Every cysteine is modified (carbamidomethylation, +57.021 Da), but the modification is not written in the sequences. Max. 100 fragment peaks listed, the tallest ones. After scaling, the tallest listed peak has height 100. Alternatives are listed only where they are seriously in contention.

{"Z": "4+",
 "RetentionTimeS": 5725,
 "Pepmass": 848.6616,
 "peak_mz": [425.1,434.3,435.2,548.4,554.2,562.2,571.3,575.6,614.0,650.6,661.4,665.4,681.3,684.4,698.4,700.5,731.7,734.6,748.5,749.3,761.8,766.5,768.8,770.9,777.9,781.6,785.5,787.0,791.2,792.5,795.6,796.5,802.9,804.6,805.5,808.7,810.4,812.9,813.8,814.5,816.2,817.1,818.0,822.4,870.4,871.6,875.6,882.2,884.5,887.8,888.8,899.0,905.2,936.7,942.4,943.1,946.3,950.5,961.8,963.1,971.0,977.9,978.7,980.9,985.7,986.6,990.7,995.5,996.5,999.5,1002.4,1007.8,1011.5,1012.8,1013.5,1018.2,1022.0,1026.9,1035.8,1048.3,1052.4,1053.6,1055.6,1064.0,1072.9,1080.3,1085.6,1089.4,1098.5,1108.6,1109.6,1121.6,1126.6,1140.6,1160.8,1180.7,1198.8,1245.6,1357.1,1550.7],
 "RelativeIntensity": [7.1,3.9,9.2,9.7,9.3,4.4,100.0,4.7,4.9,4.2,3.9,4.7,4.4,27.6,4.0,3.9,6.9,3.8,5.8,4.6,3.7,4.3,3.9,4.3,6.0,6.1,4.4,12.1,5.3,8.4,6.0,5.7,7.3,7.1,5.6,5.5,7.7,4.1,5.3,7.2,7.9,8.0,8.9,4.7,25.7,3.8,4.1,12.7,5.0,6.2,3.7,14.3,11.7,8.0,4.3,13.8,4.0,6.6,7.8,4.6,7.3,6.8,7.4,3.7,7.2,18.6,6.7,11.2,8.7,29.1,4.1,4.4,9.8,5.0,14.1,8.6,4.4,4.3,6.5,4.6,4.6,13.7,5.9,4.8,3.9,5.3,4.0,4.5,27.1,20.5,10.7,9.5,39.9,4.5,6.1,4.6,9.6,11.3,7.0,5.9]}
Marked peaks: none made
Top hit: not identified
Neutral mass: 3390.617 Da

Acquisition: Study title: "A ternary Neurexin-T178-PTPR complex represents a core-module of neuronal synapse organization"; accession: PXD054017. Species listed for the study: Mus musculus and Rattus norvegicus. Sample details: material: brain membrane fraction; treatment: affinity purification with anti-GBRG2; method: Orbitrap Elite, CID top10. Peptides were produced with trypsin as the protease. Low-resolution MS/MS; allow 0.5 m/z on fragment masses.